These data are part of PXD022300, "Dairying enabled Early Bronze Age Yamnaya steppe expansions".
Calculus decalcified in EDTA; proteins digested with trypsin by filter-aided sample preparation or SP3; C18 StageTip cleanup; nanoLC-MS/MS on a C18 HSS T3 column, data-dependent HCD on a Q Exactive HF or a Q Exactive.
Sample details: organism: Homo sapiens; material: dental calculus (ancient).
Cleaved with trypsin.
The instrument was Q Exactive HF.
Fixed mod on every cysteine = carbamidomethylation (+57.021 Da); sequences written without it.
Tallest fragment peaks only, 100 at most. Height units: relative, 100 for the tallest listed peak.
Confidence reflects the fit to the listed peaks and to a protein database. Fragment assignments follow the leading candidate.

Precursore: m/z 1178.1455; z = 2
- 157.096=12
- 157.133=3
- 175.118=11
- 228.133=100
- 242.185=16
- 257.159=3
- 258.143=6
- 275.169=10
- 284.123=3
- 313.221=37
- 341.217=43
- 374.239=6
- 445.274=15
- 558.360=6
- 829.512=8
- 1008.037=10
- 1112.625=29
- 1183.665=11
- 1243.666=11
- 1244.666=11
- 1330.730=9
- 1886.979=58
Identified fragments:
m/z 275.169: y2
m/z 374.239: y3
m/z 445.274: y4
m/z 558.360: y5
m/z 829.512: y8
m/z 1112.625: y11
m/z 1183.665: y12
m/z 1330.730: y13
m/z 1886.979: y19
m/z 1008.037: y20++
m/z 157.096: b2
m/z 228.133: b3
m/z 341.217: b4
m/z 1243.666: b13
m/z 257.159: y2-H2O
m/z 258.143: y2-NH3
m/z 313.221: a4
m/z 242.185: int IK
m/z 284.123: int PAD
m/z 1244.666: b13 isotope
Assignment: GVAIKPSGDTVFAPADATVLAVQK
Match confidence: very strong, 99%
Mods: none | Calculated monoisotopic mass: 2354.2846 Da | Precursor neutral mass: 2354.276 Da | Order taken from the database: G1-V2, P6-V11, P14-D16, A17-V19, Q23-K24